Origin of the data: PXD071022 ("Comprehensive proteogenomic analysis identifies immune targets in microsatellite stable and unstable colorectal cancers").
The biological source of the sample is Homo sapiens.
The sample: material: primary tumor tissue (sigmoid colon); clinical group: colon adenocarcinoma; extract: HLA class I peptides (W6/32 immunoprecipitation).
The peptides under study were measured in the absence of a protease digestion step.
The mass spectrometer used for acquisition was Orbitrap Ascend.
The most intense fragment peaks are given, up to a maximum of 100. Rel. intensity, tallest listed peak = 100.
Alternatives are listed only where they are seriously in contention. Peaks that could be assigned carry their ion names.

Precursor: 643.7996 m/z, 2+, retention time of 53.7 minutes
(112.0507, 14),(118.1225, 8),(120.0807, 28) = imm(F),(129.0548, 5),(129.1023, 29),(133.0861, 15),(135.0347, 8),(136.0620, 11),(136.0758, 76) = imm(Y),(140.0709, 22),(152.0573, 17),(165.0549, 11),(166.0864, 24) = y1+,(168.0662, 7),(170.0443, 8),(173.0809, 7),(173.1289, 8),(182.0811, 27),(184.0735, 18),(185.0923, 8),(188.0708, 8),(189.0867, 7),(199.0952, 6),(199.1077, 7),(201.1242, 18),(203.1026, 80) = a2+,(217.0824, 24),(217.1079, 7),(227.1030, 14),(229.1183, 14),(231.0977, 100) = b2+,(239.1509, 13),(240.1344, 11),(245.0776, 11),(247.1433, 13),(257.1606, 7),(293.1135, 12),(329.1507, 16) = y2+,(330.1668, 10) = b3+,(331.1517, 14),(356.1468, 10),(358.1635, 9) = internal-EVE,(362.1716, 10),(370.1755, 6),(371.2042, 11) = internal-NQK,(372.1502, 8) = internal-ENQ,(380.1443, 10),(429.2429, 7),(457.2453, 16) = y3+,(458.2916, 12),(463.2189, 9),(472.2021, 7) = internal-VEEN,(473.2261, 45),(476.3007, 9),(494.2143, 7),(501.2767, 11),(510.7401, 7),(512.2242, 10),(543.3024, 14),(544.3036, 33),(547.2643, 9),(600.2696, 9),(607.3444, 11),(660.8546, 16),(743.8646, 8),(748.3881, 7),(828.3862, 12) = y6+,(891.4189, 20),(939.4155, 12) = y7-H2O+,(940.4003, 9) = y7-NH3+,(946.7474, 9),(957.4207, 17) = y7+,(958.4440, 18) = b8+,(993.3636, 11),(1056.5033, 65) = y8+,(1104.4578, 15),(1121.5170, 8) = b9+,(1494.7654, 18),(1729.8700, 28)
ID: TEVEENQKYF (confidence 99%)
Modified residues: none
Precursor error: +1.6 ppm
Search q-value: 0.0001
Protein: UDP-glucose:glycoprotein glucosyltransferase 1 (UGGT1, Q9NYU2)
Residues: 371-380
Taxon: Homo sapiens
Order taken from the database: T1-E2, E5-Q7